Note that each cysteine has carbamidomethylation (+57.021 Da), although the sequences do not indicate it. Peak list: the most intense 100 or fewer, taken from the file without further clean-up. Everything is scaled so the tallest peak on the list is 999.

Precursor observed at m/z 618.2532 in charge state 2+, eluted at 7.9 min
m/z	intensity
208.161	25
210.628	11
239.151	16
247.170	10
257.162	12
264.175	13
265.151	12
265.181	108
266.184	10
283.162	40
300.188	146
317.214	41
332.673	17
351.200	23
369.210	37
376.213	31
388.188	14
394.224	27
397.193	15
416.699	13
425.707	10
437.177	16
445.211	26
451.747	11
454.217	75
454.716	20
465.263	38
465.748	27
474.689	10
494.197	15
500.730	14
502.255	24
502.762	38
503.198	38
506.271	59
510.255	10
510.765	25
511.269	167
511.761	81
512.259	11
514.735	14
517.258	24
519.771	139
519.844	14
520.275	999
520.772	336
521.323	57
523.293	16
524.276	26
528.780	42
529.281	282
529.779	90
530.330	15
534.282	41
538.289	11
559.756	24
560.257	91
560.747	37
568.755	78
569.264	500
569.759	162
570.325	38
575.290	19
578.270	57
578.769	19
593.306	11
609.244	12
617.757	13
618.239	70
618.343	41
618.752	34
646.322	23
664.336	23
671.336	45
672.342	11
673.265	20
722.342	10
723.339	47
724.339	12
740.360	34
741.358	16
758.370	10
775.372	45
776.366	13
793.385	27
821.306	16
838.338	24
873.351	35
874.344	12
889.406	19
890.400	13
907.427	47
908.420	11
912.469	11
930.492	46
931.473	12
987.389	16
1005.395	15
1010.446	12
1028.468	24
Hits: {"HR(+6.02)S(+79.97)HS(+79.97)AEGGK(+4.03)": 0.99}
Modifications: a heavy SILAC label on R2, phosphorylation on S3, phosphorylation on S5 and a SILAC label on K10; Chemical formula: C36[13C]6H66[2H]4N18O21P2; Precursor mass error: +2.3 ppm; Share of listed intensity explained: 24%; Bonds covered: 5 of 9; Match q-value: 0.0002; Neutral mass: 1234.492 Da; Residues whose order the peaks leave open: H1-R2, S3-S5, G9-K10
Fragment ions: 569.264 precursor-H3PO4++ | 300.188 b_2 | 265.181 y_3 | 506.271 b_4-H3PO4 | 671.336 y_7-H3PO4 | 534.282 y_6-H3PO4 | 283.162 b_2-NH3 | 465.263 y_5 | 369.210 b_3-H3PO4 | 873.351 b_7-H3PO4 | 376.213 y_4-H2O | 394.224 y_4 | 208.161 y_2 | 838.338 y_8-H3PO4 | 673.265 b_5-H3PO4 | 437.177 b_7-H3PO4++ | 987.389 b_9-H3PO4 | 494.197 b_9-H3PO4++ | 500.730 y_9-H3PO4++ | 609.244 precursor-H2O++ | 672.342 y_7-H3PO4 iso1 | 266.184 y_3 iso1 | 247.170 y_3-H2O

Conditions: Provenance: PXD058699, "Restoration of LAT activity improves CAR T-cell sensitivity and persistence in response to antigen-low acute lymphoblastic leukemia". The material is from Homo sapiens. The sample: strain: Jurkat (CD22BBz CAR clone) co-incubated with NALM6; material: cells; time: 15 min co-incubation; extract: phosphopeptides (TiO2 and Fe-NTA enrichment); fraction: high pH fraction 11. Peptides were produced with trypsin as the protease. Fragmentation by HCD; spectra measured on Q Exactive HF-X.